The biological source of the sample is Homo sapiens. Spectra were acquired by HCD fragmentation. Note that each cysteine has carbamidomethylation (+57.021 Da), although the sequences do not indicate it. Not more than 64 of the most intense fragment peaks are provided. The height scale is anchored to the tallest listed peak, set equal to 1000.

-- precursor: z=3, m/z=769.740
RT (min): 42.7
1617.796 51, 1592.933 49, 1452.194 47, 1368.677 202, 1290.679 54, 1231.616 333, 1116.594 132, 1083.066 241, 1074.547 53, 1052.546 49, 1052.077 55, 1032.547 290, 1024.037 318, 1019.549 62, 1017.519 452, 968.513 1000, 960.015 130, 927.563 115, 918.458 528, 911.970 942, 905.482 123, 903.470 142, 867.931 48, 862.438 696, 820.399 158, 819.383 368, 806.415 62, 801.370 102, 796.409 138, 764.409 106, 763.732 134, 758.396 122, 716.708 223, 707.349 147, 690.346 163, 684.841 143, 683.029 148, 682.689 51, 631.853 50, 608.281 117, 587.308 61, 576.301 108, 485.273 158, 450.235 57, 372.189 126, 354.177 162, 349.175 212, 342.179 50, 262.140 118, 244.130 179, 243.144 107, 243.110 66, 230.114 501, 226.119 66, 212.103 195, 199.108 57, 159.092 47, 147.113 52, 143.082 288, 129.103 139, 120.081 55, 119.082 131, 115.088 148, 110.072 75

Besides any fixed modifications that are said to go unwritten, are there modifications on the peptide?
No, none.

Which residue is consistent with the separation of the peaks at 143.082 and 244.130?
Subtraction gives 101.048, which matches the residue mass of threonine (T) (101.048).

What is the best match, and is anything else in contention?
* AATQLVNQLHDVVVENNLSDK (99%)

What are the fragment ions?
147.113 y1, 262.140 y2, 349.175 y3, 576.301 y5, 690.346 y6, 819.383 y7, 918.458 y8, 1017.519 y9, 1116.594 y10, 1231.616 y11, 1368.677 y12, 684.841 y12++, 862.438 y15++, 911.970 y16++, 968.513 y17++, 1032.547 y18++, 1083.066 y19++, 143.082 b2, 244.130 b3, 372.189 b4, 485.273 b5, 1290.679 b12, 129.103 y1-H2O, 801.370 y7-H2O, 796.409 y14-H2O++, 1024.037 y18-NH3++, 1074.547 y19-NH3++, 226.119 b3-H2O, 354.177 b4-H2O, 587.308 b11-H2O++, 115.088 a2, 763.732 precursor-H2O+++, 212.103 int. TQ-H2O, 230.114 int. TQ, 243.110 int. NQ, 342.179 int. VNQ, 110.072 imm(H)

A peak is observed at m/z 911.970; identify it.
Assignment for m/z 911.970: y16++, i.e. the last 16 residues (VNQLHDVVVENNLSDK), charge 2+.

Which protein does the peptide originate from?
Replication factor C subunit 4 (RFC4, P35249), residues 302 to 322.

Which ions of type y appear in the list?
y1, y2, y3, y5, y6, y7, y8, y9, y10, y11, y12, y15, y16, y17, y18 and y19.

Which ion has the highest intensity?
m/z 968.513 = y17++; the last 17 residues (LVNQLHDVVVENNLSDK), charge 2+.